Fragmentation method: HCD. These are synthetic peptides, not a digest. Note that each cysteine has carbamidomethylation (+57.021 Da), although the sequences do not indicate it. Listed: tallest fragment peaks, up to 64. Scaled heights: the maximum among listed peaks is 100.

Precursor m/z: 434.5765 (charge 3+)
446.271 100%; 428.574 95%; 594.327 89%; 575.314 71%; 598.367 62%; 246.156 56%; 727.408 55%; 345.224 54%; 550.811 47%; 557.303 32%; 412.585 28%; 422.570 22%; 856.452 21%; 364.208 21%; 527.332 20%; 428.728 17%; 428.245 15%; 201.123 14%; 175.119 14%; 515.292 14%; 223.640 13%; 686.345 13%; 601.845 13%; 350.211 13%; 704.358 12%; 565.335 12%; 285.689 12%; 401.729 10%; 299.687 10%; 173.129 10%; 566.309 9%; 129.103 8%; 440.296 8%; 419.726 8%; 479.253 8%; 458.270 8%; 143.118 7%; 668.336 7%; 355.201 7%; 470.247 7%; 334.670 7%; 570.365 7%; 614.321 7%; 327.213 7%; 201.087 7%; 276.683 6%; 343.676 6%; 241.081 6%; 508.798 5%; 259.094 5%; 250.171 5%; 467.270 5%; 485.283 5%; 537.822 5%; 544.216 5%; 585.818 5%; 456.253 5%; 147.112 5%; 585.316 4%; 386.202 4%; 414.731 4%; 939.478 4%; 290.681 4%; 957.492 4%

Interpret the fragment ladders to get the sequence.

For the precursor at m/z 434.5765 in charge state 3+, the neutral mass is 1300.708 Da.

In the y series, reading runs from the C-terminus and begins at water plus a proton (19.018):
y1 175.119: +156.101 = R
y2 246.156: +71.037 = A
y3 345.224: +99.068 = V
y4 446.271: +101.047 = T
y5 575.314: +129.043 = E
y6 704.358: +129.044 = E
Last y ion to MH+: 597.36 = a gap, left open

b series from the N-terminal end, starting value H+ (1.007):
b(n) 327.213: +326.206 = a gap, left open
b(n) 440.296: +113.083 = L/I
b(n) 527.332: +87.036 = S
b(n) 598.367: +71.035 = A
b(n) 727.408: +129.041 = E
b(n) 856.452: +129.044 = E
b(n) 957.492: +101.040 = T
Last b -> MH+ - H2O (whole peptide): 326.21 = a gap, left open

Sequence with mass gaps: [326.206]LSAEETVAR. Mass does not tell L from I, so L stands for either.

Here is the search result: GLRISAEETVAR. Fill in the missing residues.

GLR weighs 326.207, for the gap of 326.206.
Peptide mass: 1300.710 Da (calculated).

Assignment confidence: 0.99
Peak annotations:
- 175.119: y1 +R
- 246.156: y2 +A
- 345.224: y3 +V
- 446.271: y4 +T
- 223.640: y4++
- 575.314: y5 +E
- 704.358: y6 +E
- 566.309: y10++
- 327.213: b3 +GLR
- 440.296: b4 +I
- 527.332: b5 +S
- 598.367: b6 +A
- 299.687: b6++
- 727.408: b7 +E
- 364.208: b7++
- 856.452: b8 +E
- 428.728: b8++
- 957.492: b9 +T
- 479.253: b9++
- 557.303: y5-H2O
- 686.345: y6-H2O
- 343.676: y6-H2O++
- 290.681: b6-H2O++
- 355.201: b7-H2O++
- 419.726: b8-H2O++
- 470.247: b9-H2O++
- 143.118: a2
- 428.574: precursor-H2O+++
- 173.129: int IS-CO
- 201.087: int AE
- 201.123: int IS
- 241.081: int EE-H2O
- 259.094: int EE